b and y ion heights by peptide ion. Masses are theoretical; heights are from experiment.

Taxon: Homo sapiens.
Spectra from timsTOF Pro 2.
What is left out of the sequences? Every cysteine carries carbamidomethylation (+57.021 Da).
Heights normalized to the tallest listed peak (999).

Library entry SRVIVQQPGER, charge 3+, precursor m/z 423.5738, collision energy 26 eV
244.140 95 b(2)
304.162 176 y(2)
343.209 262 b(3)
361.183 149 y(3)
456.293 999 b(4)
458.236 945 y(4)
555.361 764 b(5)
586.294 122 y(5)
683.420 50 b(6)
714.353 199 y(6)
811.478 122 b(7)

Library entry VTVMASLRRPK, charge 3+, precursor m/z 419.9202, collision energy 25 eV
400.267 125 y(3)
414.264 613 y(7)^2
479.784 999 y(8)^2
502.269 261 b(5)
529.319 545 y(9)^2
556.368 136 y(4)
579.842 726 y(10)^2
669.452 250 y(5)
702.385 114 b(7)
827.521 125 y(7)
958.561 307 y(8)

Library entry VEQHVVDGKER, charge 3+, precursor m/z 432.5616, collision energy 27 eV
302.656 415 y(5)^2
304.162 215 y(2)
401.725 384 y(7)^2
432.257 446 y(3)
470.254 515 y(8)^2
489.278 999 y(4)
494.236 561 b(4)
561.283 353 b(10)^2
593.304 177 b(5)
598.805 169 y(10)^2
604.305 492 y(5)
703.373 792 y(6)
802.442 776 y(7)
939.501 315 y(8)

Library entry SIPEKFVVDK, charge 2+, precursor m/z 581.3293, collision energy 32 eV
262.140 559 y(2)
460.277 999 y(4)
607.345 687 y(5)
735.440 817 y(6)
864.483 290 y(7)
961.535 730 y(8)

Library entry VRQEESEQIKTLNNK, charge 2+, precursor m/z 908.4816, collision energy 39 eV
589.330 541 y(5)
717.425 416 y(6)
858.395 458 b(7)
1099.538 541 b(9)
1227.633 999 b(10)
1328.680 541 b(11)
1441.765 958 b(12)